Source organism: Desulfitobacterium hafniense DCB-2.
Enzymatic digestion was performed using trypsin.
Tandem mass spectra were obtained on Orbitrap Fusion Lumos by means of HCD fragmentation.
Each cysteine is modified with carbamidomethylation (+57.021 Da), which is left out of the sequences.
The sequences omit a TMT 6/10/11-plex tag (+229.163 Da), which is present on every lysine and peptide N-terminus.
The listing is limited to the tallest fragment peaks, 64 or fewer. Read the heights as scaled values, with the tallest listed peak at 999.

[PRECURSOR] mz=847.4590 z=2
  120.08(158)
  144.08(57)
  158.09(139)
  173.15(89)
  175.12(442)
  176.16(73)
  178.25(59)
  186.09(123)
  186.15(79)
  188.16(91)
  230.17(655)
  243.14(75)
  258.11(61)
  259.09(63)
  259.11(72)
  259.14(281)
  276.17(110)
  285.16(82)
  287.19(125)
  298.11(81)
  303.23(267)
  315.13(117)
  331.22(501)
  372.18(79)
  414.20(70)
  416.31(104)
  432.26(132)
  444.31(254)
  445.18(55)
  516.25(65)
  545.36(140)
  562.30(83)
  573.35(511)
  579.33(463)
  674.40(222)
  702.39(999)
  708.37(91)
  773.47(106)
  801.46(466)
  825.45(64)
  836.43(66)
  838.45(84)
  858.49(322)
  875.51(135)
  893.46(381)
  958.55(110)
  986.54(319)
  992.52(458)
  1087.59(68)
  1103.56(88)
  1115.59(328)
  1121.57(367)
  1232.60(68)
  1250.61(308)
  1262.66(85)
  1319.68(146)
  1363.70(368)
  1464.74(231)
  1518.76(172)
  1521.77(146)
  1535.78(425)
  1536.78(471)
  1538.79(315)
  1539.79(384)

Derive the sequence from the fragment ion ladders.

The neutral mass calculated from the precursor m/z 847.4590 and charge 2+ is 1692.903 Da.

Series: y; read from: C-terminus; start: water plus a proton (19.018):
y1 175.12: +156.10 = R
y2 276.17: +101.05 = T
y ion 432.26: +156.09 = a gap that could be R, or G + V
y ion 579.33: +147.07 = F
y ion 708.37: +129.04 = E
y ion 836.43: +128.06 = Q
y ion 893.46: +57.03 = G
y ion 992.52: +99.06 = V
y ion 1121.57: +129.05 = E
y ion 1250.61: +129.04 = E
y ion 1363.70: +113.09 = L/I
How far from the last y ion to MH+? 330.21 = T with the terminal +229.16

b ions: N-terminus first, starting mass one proton (1.007):
b1 331.22: +330.21 = T with the terminal +229.16
b2 444.31: +113.09 = L/I
b3 573.35: +129.04 = E
b4 702.39: +129.04 = E
b5 801.46: +99.07 = V
b6 858.49: +57.03 = G
b7 986.54: +128.05 = Q
b8 1115.59: +129.05 = E
b9 1262.66: +147.07 = F
b10 1319.68: +57.02 = G
Mass difference, last b ion to MH+ minus H2O: 356.22 = residues not identified by this step

Across the two ladders, b 1319.68 to the complement of y 276.17: 99.07 = V

Matched peptide: TLEEVGQEFGVTR. Calculated mass: 1692.889 Da. The masses do not tell L from I, so that choice is not read from the ladders.

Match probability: 99%
Explained peaks: 175.12 y1; 276.17 y2; 432.26 y4; 579.33 y5; 708.37 y6; 836.43 y7; 893.46 y8; 992.52 y9; 1121.57 y10; 1250.61 y11; 1363.70 y12; 331.22 b1; 444.31 b2; 573.35 b3; 702.39 b4; 801.46 b5; 858.49 b6; 986.54 b7; 1115.59 b8; 1262.66 b9; 1319.68 b10; 158.09 y1-NH3; 259.14 y2-NH3; 562.30 y5-NH3; 1103.56 y10-H2O; 1232.60 y11-H2O; 303.23 a1; 416.31 a2; 545.36 a3; 674.40 a4; 773.47 a5; 958.55 a7; 1087.59 a8; 838.45 parent-H2O++; 186.09 GQ internal; 243.14 LE internal; 258.11 QE internal; 259.09 EE internal; 285.16 VGQ internal; 315.13 GQE internal; 372.18 LEE internal; 414.20 EVGQ internal; 120.08 imm. F; 230.17 intact tag